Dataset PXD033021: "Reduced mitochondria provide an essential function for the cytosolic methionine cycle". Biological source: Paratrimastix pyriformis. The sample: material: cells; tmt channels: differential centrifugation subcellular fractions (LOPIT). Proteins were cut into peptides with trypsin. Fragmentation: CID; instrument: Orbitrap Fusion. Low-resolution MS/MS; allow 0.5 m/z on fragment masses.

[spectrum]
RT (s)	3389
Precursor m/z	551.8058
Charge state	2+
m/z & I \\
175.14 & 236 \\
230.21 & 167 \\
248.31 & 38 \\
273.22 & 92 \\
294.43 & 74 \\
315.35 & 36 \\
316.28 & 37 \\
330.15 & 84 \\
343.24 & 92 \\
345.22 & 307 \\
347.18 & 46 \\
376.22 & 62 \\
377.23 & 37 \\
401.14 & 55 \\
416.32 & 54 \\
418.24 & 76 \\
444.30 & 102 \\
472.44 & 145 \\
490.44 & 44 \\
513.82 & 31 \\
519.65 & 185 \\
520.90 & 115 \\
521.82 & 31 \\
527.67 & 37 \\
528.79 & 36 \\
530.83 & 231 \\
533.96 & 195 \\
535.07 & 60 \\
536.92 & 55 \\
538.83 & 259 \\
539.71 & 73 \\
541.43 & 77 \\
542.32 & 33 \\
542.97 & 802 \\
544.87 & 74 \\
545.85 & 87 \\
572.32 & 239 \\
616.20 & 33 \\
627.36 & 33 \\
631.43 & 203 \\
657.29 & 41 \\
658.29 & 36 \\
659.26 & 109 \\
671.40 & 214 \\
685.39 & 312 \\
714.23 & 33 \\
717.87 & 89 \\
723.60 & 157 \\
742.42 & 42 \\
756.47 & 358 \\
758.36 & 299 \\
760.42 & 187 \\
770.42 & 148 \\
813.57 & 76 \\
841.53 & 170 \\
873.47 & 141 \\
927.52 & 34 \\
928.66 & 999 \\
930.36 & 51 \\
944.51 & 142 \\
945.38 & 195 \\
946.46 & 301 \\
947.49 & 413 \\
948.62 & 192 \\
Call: [TMT6plex]-DVQLAGDR (confidence 99%)
Mods: a TMT 6/10/11-plex tag on the N-terminus | Precursor error: -1.0 ppm | Share of listed intensity explained: 45% | Bond coverage: 7 of 7 | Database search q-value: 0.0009 | Protein match: Uncharacterized protein (PAPYR_5158, A0ABQ8UI33) | Residues: 429-436 | Organism: Paratrimastix pyriformis | Observed mass: 1101.597 Da | Residues the ladder does not order: none
Ion assignments: 175.14 -> y1 | 347.18 -> y3 | 418.24 -> y4 | 659.26 -> y6 | 758.36 -> y7 | 345.22 -> b1 | 444.30 -> b2 | 572.32 -> b3 | 685.39 -> b4 | 756.47 -> b5 | 813.57 -> b6 | 928.66 -> b7 | 273.22 -> y2-NH3 | 401.14 -> y4-NH3 | 416.32 -> a2 | 330.15 -> y3-NH3 or y6(2+) | 542.97 -> p-H2O(2+)